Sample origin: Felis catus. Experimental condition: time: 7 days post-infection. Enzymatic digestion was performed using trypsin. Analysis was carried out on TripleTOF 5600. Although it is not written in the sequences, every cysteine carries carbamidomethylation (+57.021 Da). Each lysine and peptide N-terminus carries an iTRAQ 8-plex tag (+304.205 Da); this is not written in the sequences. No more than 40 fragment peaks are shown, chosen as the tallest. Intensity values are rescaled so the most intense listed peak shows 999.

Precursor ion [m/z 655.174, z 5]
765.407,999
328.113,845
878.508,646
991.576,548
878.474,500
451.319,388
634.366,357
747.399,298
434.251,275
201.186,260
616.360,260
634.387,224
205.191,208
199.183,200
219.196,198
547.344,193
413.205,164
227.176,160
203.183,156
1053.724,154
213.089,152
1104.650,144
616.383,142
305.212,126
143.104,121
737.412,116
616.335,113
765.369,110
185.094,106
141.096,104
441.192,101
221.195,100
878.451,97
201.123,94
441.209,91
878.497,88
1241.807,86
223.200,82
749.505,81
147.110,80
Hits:
  ELSMIILLPDDIEDESTGLKK - 99%
Modifications: only the fixed ones
Molecular formula: C124[13C]21H247N32[15N]3O46S
Monoisotopic mass: 3270.8401 Da
Intensity explained: 56%
Bond coverage: 10 of 20
Source protein: Serpin domain-containing protein (SERPINB1, A0ABI7ZJH1)
Taxon: Felis catus
Neutral mass: 3270.834 Da
Residues the ladder does not order: L8-E15, S16-T17, G18-K20
Peak identities:
451.32 y1
1053.72 y4
1241.81 y6
434.25 b1
547.34 b2
634.37 b3
765.41 b4
878.50 b5
991.58 b6
1104.65 b7
616.36 b3-H2O
747.40 b4-H2O
737.41 a4
201.12 int(LS)
227.18 int(II)
328.11 int(PDD)
305.21 intact tag